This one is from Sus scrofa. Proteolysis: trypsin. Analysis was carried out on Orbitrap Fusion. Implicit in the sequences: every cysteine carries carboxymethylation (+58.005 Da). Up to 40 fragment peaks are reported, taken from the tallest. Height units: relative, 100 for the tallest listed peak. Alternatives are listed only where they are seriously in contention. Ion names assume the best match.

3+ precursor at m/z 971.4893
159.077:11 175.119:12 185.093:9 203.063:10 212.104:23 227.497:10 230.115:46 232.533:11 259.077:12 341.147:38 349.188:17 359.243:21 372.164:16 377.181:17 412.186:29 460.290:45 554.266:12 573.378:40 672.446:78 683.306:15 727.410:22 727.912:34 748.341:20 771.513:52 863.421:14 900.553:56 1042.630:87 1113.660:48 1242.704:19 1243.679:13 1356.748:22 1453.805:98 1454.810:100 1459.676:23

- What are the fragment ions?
  - 175.119: y1 +R
- 359.243: y3 +AL
- 460.290: y4 +T
- 573.378: y5 +L
- 672.446: y6 +V
- 771.513: y7 +V
- 900.553: y8 +E
- 1042.630: y10 +AA
- 1113.660: y11 +A
- 1242.704: y12 +E
- 1356.748: y13 +N
- 1453.805: y14 +P
- 727.410: y14 2+
- 159.077: b2 +SA
- 230.115: b3 +A
- 377.181: b4 +F
- 748.341: b7 +PCI
- 1459.676: b14
- 212.104: b3-H2O
- 349.188: a4
- 259.077: internal PC
- 341.147: internal PNE
- 412.186: internal PNEA
- 727.912: y14 2+ M+1
- 1454.810: y14 M+1

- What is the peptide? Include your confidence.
  SAAFPCISTGVFGYPNEAAAEVVLTALR
Probability: 0.99